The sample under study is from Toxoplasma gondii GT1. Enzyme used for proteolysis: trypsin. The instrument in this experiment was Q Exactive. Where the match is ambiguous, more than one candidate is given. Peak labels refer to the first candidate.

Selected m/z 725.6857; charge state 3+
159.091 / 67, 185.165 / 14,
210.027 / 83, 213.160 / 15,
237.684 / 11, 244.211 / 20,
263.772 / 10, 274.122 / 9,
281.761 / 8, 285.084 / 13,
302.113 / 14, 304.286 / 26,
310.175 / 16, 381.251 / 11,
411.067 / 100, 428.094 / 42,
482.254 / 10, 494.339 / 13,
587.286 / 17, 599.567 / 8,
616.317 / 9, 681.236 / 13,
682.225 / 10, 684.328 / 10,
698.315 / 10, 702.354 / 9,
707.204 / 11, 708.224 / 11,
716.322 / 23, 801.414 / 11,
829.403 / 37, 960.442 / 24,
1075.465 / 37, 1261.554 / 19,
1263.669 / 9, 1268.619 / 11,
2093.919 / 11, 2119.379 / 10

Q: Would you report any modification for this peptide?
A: Yes. What should be reported: carbamidomethylation on C4.

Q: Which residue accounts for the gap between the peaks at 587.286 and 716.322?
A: The spacing comes out at 129.036. That corresponds to glutamate (E), residue mass 129.043.

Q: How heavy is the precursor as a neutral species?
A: Take the m/z, subtract 1.00728, multiply what remains by 3, and you get 2174.035 Da.

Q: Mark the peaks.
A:
  310.175 y2 +YK
  587.286 y4 +NY
  716.322 y5 +E
  829.403 y6 +L
  960.442 y7 +M
  1075.465 y8 +D
  1261.554 y9 +W
  213.160 b2 +VL
  702.354 b6
  801.414 b7 +V
  698.315 y5-H2O
  684.328 b6-H2O
  185.165 a2
  159.091 imm. W

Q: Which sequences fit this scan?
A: VLLC(cam)ESVLWDMLENYYK (near certain)

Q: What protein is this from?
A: Tetratricopeptide repeat-containing protein (TGGT1_268870, S7WDG7), residues 63 to 79.

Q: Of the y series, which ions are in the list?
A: y2, y4, y5, y6, y7, y8 and y9.

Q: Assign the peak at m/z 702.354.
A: m/z 702.354 = b6; the first 6 residues (VLLCES), charge 1+.

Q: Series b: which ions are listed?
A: b2, b6 and b7.